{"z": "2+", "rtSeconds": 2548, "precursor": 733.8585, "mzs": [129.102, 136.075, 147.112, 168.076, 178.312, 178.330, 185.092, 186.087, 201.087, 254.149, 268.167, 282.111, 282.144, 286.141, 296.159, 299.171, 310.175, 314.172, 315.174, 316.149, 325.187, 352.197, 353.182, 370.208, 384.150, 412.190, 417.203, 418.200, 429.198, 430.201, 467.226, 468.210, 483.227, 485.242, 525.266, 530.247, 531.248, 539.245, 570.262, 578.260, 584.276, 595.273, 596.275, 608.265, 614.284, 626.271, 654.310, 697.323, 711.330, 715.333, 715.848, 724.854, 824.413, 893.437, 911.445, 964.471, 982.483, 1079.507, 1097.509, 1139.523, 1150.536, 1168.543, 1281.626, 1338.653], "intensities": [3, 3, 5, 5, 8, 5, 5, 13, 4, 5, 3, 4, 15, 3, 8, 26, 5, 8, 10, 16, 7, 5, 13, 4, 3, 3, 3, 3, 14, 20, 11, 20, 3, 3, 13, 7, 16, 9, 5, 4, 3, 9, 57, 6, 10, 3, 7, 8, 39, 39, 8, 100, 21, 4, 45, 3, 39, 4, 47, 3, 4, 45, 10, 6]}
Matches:
  QGLADASLGEGGTYK (0.99)
Formula: C62H99N17O24
Mass error: -1.7 ppm
Backbone bonds with an ion: 12 of 14
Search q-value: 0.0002
Identified fragments:
mz,ion
129.102,y1-18
136.075,Imm-Y
147.112,y1
168.076,b2-18
186.087,b2
282.144,b3-17
299.171,b3
310.175,y2
352.197,b4-18
353.182,b4-17
370.208,b4
467.226,b5-18
468.210,b5-17
483.227,y10-17(2+)
525.266,y5
539.245,b6-17
626.271,b7-17
654.310,y6
711.330,y7
724.854,parent-18(2+)
824.413,y8
893.437,y9-18
911.445,y9
964.471,y10-18
982.483,y10
1079.507,y11-18
1097.509,y11
1139.523,b13-18
1150.536,y12-18
1168.543,y12
1281.626,y13
1338.653,y14

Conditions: Species listed for the study: Yarrowia lipolytica and Rhodotorula toruloides. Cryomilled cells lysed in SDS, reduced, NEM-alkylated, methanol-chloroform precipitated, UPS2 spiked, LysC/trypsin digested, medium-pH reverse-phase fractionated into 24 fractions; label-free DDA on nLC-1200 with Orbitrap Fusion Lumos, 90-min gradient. Recorded for this sample: strain: IFO0880; material: cells; method: label-free data-dependent acquisition, Orbitrap Fusion Lumos. The protease used was trypsin. Peptides were fragmented with HCD.